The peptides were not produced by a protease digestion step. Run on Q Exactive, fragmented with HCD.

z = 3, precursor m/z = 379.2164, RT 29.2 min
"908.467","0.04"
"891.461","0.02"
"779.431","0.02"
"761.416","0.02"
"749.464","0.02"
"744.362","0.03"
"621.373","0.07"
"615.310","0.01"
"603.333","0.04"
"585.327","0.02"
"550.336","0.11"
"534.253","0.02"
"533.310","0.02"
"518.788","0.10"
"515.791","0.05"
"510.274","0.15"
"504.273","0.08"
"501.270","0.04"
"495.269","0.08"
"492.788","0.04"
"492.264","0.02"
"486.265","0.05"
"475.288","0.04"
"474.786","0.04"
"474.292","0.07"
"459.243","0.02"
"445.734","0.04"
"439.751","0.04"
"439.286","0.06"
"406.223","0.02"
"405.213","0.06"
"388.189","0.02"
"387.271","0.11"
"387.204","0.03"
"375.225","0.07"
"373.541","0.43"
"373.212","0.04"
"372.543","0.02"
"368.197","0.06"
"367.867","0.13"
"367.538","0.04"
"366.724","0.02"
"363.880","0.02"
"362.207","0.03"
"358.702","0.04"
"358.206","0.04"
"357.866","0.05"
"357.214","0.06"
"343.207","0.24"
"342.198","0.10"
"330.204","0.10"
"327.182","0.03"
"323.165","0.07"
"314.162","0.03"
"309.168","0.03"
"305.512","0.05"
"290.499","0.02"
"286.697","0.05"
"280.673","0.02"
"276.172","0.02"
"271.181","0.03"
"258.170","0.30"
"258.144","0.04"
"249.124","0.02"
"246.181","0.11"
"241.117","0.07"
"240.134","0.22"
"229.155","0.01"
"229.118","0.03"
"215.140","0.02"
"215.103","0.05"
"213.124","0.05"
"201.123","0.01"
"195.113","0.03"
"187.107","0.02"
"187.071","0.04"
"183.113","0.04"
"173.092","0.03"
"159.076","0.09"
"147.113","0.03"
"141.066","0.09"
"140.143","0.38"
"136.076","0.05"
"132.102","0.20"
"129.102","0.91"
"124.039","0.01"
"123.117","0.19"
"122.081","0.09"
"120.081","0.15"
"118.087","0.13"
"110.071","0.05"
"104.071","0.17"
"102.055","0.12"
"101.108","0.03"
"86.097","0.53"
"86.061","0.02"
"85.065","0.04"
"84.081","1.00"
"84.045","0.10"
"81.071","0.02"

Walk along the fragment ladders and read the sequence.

With a charge of 3+, the precursor at m/z 379.2164 amounts to 1134.627 Da as a neutral molecule.

y-ion ladder, read starting at the C-terminus, from H2O plus a proton (19.018):
y1 118.087: +99.069 = V
y2 246.181: +128.094 = K
y3 375.225: +129.044 = E
y4 474.292: +99.067 = V
y5 603.333: +129.041 = E
Step from the last y ion to MH+: 532.30 = a stretch of undetermined residues

b ions read from the N-terminal end; the starting point is a proton (1.007):
b2 258.144: +257.137 = a gap consistent with E + K, or R + T
b3 405.213: +147.069 = F
b4 533.310: +128.097 = K
b6 761.416: +228.106 = a gap consistent with D + L/I, or E + V, or M + P
(MH+ - H2O) less the final b ion: 356.21 = a stretch of undetermined residues

So far the sequence reads [gap 257.137]FKEVEKV, with masses in place of the unread parts.

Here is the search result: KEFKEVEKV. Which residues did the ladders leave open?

257.137: KE, 257.138 by calculation
Total: 1134.628 Da calculated, 1134.627 Da from the precursor.

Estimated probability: 0.99
Assignments: 84.045 [immonium E-H2O], 84.081 [immonium K-NH3], 101.108 [a(1)], 102.055 [immonium E], 118.087 [y(1)], 120.081 [immonium F], 229.155 [y(2)-NH3], 240.134 [b(2)-H2O], 241.117 [b(2)-NH3], 246.181 [y(2)], 258.144 [b(2)], 323.165 [b(5)-NH3++], 357.214 [y(3)-H2O], 373.212 [precursor-H2O+++], 373.541 [precursor-NH3+++], 375.225 [y(3)], 387.204 [b(3)-H2O], 388.189 [b(3)-NH3], 405.213 [b(3)], 439.751 [y(7)++], 445.734 [b(7)++], 474.292 [y(4)], 495.269 [y(8)-H2O++], 501.270 [b(8)-NH3++], 504.273 [y(8)++], 533.310 [b(4)], 534.253 [internal-EFKE], 585.327 [y(5)-H2O], 603.333 [y(5)], 761.416 [b(6)]